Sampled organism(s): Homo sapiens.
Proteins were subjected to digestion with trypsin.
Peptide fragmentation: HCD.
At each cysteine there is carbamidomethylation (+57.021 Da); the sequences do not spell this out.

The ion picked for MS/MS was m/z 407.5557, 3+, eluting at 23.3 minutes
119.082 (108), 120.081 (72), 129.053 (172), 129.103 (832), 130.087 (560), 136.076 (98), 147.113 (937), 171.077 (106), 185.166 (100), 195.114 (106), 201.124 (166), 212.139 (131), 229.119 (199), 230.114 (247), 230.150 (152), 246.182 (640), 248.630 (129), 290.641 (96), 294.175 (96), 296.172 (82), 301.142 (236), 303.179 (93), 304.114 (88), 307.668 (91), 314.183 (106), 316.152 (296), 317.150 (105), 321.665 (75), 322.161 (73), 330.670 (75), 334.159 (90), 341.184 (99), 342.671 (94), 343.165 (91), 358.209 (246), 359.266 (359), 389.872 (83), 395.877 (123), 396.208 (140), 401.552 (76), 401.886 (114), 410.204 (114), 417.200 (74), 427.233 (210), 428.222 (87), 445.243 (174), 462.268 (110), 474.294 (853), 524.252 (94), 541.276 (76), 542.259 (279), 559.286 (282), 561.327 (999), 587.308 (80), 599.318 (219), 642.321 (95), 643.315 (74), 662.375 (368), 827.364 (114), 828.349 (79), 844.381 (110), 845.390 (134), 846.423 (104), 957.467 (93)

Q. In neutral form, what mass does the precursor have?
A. 1219.645 Da = 3 × (m/z − 1.00728).

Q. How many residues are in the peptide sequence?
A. Its length is 11 residues.

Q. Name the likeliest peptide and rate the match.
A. {"KTQSNTSDLVK": "99%"}

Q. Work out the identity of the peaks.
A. y1 (147.11); y2 (246.18); y3 (359.27); y4 (474.29); y5 (561.33); y6 (662.38); b2 (230.15); b3 (358.21); b4 (445.24); b5 (559.29); b6++ (330.67); y1-H2O (129.10); y1-NH3 (130.09); y8-NH3 (846.42); b2-H2O (212.14); b3-NH3 (341.18); b4-H2O (427.23); b5-H2O (541.28); b5-NH3 (542.26); b6-H2O (642.32); b6-H2O++ (321.67); b6-NH3++ (322.16); b8-H2O (844.38); b9-H2O (957.47); p-H2O+++ (401.55); DL-CO internal (201.12); DL internal (229.12); TQ internal (230.11); TSD internal (304.11); SDL internal (316.15); TSDL internal (417.20)

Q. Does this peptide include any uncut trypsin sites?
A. Uncut after K1; total 1.

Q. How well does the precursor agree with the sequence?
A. m/z calculated: 407.5542. Resulting error: +3.6 ppm.

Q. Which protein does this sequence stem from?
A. Protein inturned (INTU, Q9ULD6), residues 278 to 288.